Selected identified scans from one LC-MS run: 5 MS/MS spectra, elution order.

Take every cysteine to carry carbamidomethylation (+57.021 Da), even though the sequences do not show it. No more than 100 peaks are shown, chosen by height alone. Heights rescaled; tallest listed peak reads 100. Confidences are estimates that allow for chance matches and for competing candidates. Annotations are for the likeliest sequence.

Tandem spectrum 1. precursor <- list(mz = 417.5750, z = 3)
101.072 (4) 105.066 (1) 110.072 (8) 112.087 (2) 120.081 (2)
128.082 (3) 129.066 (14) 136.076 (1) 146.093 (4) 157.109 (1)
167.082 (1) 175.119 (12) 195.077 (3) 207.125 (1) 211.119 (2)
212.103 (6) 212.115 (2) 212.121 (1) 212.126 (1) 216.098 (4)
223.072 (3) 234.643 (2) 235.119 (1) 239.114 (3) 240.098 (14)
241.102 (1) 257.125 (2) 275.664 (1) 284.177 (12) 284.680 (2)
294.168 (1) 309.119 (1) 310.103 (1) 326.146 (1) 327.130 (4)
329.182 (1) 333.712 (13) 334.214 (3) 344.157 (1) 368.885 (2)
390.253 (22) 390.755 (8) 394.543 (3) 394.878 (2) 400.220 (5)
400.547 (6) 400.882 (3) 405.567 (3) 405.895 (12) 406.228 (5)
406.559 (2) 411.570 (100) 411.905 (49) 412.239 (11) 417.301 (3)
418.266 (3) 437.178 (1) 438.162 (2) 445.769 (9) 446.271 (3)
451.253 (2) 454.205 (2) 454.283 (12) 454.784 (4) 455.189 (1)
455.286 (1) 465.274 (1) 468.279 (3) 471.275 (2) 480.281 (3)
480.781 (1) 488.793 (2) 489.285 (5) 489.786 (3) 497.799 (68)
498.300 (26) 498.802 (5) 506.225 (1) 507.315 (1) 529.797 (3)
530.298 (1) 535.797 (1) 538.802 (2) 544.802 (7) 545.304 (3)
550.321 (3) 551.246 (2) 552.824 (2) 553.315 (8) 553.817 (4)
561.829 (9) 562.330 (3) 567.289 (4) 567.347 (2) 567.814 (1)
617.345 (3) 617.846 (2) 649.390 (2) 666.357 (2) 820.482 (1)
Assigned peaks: 175.119 (y1 +R), 468.279 (y3 +HR), 234.643 (y3++), 567.347 (y4 +V), 284.177 (y4++), 333.712 (y5++ +V), 390.253 (y6++ +L), 454.283 (y7++ +Q), 497.799 (y8++ +S), 561.829 (y9++ +Q), 257.125 (b2 +QQ), 344.157 (b3 +S), 538.802 (b9++), 157.109 (y1-H2O), 451.253 (y3-NH3), 550.321 (y4-NH3), 275.664 (y4-NH3++), 649.390 (y5-NH3), 445.769 (y7-NH3++), 488.793 (y8-H2O++), 489.285 (y8-NH3++), 552.824 (y9-H2O++), 553.315 (y9-NH3++), 239.114 (b2-H2O), 240.098 (b2-NH3), 326.146 (b3-H2O), 327.130 (b3-NH3), 454.205 (b4-H2O), 455.189 (b4-NH3), 567.289 (b5-H2O), 666.357 (b6-H2O), 529.797 (b9-H2O++), 101.072 (a1), 411.570 (precursor-H2O+++), 216.098 (int QS), 294.168 (int HR), 329.182 (int SQL), 110.072 (immonium H), 112.087 (immonium R-NH3), 241.102 (b2-NH3 M+1), 284.680 (y4++ M+1), 334.214 (y5++ M+1), 390.755 (y6++ M+1), 411.905 (precursor-H2O+++ M+1), 412.239 (precursor-H2O+++ M+2), 446.271 (y7-NH3++ M+1), 454.784 (y7++ M+1), 455.286 (y7++ M+2), 489.786 (y8-NH3++ M+1), 498.300 (y8++ M+1), 498.802 (y8++ M+2), 530.298 (b9-H2O++ M+1), 553.817 (y9-NH3++ M+1), 562.330 (y9++ M+1)
Possible identities:
1) QQSQLVVHRR: 0.99
Mods: none
Chemical formula: C52H91N21O15
Bonds covered: 8 of 9

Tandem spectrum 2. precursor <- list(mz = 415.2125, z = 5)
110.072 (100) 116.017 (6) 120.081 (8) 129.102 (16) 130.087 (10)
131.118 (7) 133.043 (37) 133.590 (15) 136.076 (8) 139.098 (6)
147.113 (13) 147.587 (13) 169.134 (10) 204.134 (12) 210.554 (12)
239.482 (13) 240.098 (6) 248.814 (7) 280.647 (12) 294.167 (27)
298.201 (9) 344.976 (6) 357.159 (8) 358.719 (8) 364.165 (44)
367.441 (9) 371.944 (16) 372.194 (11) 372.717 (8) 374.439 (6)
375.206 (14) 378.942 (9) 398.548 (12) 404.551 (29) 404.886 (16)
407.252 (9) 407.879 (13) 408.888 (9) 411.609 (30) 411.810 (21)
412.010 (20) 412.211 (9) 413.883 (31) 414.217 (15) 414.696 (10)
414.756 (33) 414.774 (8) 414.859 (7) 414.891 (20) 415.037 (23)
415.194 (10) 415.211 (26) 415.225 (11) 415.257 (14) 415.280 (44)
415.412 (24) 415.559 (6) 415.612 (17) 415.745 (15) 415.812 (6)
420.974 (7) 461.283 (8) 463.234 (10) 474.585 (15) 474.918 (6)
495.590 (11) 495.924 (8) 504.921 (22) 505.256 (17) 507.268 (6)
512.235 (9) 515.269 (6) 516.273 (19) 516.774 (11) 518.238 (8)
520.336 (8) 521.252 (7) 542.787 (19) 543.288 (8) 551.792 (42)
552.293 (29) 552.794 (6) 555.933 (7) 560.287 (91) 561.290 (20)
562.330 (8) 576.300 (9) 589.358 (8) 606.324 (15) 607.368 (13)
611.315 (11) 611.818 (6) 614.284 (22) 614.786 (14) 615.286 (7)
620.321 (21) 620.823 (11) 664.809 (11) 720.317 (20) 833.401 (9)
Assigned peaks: 147.113 (y1 +K), 204.134 (y2 +G), 364.165 (y3 +C), 463.234 (y4 +V), 560.287 (y5 +P), 280.647 (y5++), 720.317 (y6 +C), 833.401 (y7 +L), 521.252 (y9++ +AH), 614.284 (y11++ +GE), 664.809 (y12++ +T), 518.238 (y14+++ +SH), 555.933 (y15+++ +I), 294.167 (b2 +RH), 147.587 (b2++), 407.252 (b3 +L), 520.336 (b4 +I), 607.368 (b5 +S), 372.717 (b6++ +H), 248.814 (b6+++), 516.273 (b9++ +TGE), 551.792 (b10++ +A), 620.321 (b11++ +H), 504.921 (b13+++ +LC), 129.102 (y1-H2O), 130.087 (y1-NH3), 589.358 (b5-H2O), 507.268 (b9-H2O++), 542.787 (b10-H2O++), 611.315 (b11-H2O++), 411.609 (precursor-H2O^5), 411.810 (precursor-NH3^5), 415.211 (precursor^5), 357.159 (int CPV), 110.072 (immonium H), 133.043 (immonium C(cam)), 412.010 (precursor-NH3^5 M+1), 412.211 (precursor-NH3^5 M+2), 505.256 (b13+++ M+1), 516.774 (b9++ M+1), 543.288 (b10-H2O++ M+1), 552.293 (b10++ M+1), 552.794 (b10++ M+2), 561.290 (y5 M+1), 611.818 (b11-H2O++ M+1), 614.786 (y11++ M+1), 615.286 (y11++ M+2), 620.823 (b11++ M+1)
Possible identities:
1) RHLISHTGEAHLCPVCGK: 0.99
Mods: only the fixed ones
Chemical formula: C87H142N30O25S2
Bonds covered: 15 of 17

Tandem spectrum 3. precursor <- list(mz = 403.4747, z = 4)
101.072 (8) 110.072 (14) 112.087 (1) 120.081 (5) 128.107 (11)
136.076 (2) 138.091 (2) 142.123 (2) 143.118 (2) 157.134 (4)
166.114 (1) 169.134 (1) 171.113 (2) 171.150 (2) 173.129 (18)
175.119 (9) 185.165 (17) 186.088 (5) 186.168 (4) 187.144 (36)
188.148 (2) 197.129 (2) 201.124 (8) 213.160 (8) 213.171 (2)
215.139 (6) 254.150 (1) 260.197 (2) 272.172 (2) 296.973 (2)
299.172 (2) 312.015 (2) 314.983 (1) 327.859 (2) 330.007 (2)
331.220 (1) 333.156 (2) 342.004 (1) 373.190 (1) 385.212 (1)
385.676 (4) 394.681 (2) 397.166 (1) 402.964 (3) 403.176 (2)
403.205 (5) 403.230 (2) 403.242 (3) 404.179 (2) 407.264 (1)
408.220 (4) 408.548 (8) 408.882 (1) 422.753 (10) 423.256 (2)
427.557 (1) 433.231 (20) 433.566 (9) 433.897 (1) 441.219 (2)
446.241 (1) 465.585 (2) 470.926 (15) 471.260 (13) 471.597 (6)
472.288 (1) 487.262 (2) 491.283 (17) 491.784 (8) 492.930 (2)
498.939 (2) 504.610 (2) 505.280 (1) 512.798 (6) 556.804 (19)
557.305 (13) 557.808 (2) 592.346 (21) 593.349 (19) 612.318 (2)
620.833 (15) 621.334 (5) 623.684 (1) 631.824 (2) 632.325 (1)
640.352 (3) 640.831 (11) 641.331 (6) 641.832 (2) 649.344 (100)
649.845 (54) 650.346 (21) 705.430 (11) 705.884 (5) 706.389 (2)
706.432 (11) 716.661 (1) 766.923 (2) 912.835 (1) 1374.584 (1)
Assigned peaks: 175.119 (y1 +R), 331.220 (y2 +R), 166.114 (y2++), 422.753 (y7++), 491.283 (y8++ +H), 327.859 (y8+++), 556.804 (y9++ +M), 620.833 (y10++ +Q), 649.344 (y11++ +G), 433.231 (y11+++), 705.884 (y12++ +L), 470.926 (y12+++), 504.610 (y13+++ +T), 201.124 (b2 +VT), 640.831 (b12++), 612.318 (b6-H2O), 173.129 (a2), 143.118 (int LG-CO), 171.113 (int LG), 186.088 (int GQ), 187.144 (int TL-CO), 197.129 (int TL-H2O), 215.139 (int TL), 299.172 (int LGQ), 397.166 (int QMH), 101.072 (immonium Q), 110.072 (immonium H), 112.087 (immonium R-NH3), 188.148 (int TL-CO M+1), 423.256 (y7++ M+1), 433.566 (y11+++ M+1), 433.897 (y11+++ M+2), 471.260 (y12+++ M+1), 471.597 (y12+++ M+2), 491.784 (y8++ M+1), 557.305 (y9++ M+1), 557.808 (y9++ M+2), 621.334 (y10++ M+1), 641.331 (b12++ M+1), 641.832 (b12++ M+2), 649.845 (y11++ M+1), 650.346 (y11++ M+2), 706.389 (y12++ M+1)
Possible identities:
1) VTLGQMHGLLTERR: 0.99
Mods: none
Chemical formula: C68H119N23O20S
Bonds covered: 9 of 13

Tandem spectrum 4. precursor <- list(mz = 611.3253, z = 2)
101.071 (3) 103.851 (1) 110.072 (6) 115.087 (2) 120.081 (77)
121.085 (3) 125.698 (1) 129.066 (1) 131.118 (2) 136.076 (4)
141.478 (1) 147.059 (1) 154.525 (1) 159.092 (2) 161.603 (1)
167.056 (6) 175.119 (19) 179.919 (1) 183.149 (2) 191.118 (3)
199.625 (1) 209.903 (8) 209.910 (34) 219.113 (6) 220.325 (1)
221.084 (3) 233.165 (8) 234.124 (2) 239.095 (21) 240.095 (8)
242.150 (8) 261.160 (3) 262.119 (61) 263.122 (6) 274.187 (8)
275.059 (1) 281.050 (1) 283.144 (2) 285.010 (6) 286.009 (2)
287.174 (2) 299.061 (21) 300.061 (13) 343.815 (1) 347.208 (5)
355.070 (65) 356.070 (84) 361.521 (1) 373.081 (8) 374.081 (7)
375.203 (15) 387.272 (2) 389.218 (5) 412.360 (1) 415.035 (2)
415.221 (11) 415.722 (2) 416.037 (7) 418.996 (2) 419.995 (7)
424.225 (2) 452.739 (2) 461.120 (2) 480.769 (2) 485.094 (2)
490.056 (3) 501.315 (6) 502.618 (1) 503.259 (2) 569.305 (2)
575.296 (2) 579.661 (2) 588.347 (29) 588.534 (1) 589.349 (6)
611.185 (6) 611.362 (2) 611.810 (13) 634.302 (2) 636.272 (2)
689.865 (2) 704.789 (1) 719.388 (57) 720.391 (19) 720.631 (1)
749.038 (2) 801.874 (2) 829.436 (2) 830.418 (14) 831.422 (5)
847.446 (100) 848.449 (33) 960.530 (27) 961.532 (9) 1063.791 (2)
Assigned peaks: 175.119 (y1 +R), 274.187 (y2 +V), 387.272 (y3 +L), 501.315 (y4 +N), 588.347 (y5 +S), 719.388 (y6 +M), 847.446 (y7 +Q), 424.225 (y7++), 960.530 (y8 +I), 480.769 (y8++), 262.119 (b2 +[Carbamyl]-AF), 375.203 (b3 +I), 503.259 (b4 +Q), 634.302 (b5 +M), 829.436 (y7-H2O), 830.418 (y7-NH3), 415.221 (y7-H2O++), 234.124 (a2), 347.208 (a3), 233.165 (int FI-CO), 242.150 (int IQ), 261.160 (int FI), 389.218 (int FIQ), 101.071 (immonium Q), 120.081 (immonium F), 121.085 (immonium F M+1), 263.122 (b2 M+1), 415.722 (y7-H2O++ M+1), 589.349 (y5 M+1), 720.391 (y6 M+1), 831.422 (y7-NH3 M+1), 848.449 (y7 M+1), 961.532 (y8 M+1)
Possible identities:
1) [Carbamyl]-AFIQMSNLVR: 0.99
Mods: carbamylation on the N-terminus
Chemical formula: C53H88N16O15S
Bonds covered: 8 of 9

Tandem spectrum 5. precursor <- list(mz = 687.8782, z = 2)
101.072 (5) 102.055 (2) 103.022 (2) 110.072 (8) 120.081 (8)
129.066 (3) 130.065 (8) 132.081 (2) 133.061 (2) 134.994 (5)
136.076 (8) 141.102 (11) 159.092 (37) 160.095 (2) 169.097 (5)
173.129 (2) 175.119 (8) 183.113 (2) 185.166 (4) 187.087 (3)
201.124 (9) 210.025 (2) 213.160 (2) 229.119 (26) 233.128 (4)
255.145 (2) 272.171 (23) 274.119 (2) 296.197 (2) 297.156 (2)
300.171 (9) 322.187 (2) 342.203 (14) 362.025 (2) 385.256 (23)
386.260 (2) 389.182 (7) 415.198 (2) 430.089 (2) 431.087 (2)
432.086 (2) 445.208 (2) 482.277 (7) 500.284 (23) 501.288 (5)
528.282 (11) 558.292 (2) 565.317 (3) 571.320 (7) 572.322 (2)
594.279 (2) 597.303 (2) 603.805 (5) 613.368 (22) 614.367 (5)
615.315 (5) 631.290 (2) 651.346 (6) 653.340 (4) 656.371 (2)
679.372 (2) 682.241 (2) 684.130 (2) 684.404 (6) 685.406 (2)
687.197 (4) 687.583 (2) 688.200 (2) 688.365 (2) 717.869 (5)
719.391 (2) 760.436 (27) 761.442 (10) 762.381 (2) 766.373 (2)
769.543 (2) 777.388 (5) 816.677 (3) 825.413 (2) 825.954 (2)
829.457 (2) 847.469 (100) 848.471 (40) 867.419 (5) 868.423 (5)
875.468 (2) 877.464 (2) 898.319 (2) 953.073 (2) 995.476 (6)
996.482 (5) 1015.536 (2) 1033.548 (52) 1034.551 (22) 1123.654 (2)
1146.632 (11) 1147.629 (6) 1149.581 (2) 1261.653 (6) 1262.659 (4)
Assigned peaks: 175.119 (y1 +R), 272.171 (y2 +P), 385.256 (y3 +I), 500.284 (y4 +D), 613.368 (y5 +L), 760.436 (y6 +F), 847.469 (y7 +S), 1033.548 (y8 +W), 1146.632 (y9 +L), 1261.653 (y10 +D), 229.119 (b2 +LD), 342.203 (b3 +L), 528.282 (b4 +W), 615.315 (b5 +S), 762.381 (b6 +F), 875.468 (b7 +L), 255.145 (y2-NH3), 482.277 (y4-H2O), 829.457 (y7-H2O), 1015.536 (y8-H2O), 597.303 (b5-H2O), 201.124 (a2), 274.119 (int WS), 300.171 (int LW), 415.198 (int DLW), 120.081 (immonium F), 159.092 (immonium W), 160.095 (immonium W M+1), 386.260 (y3 M+1), 501.288 (y4 M+1), 614.367 (y5 M+1), 761.442 (y6 M+1), 848.471 (y7 M+1), 1034.551 (y8 M+1), 1147.629 (y9 M+1), 1262.659 (y10 M+1)
Possible identities:
1) LDLWSFLDIPR: 0.99
Mods: none
Chemical formula: C66H99N15O17
Bonds covered: 10 of 10

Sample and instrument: Sample species: Homo sapiens. Conditions of this sample: strain: U2OS; material: cells; method: Q Exactive HF; fraction: F6. Digest: trypsin. Fragmentation by HCD.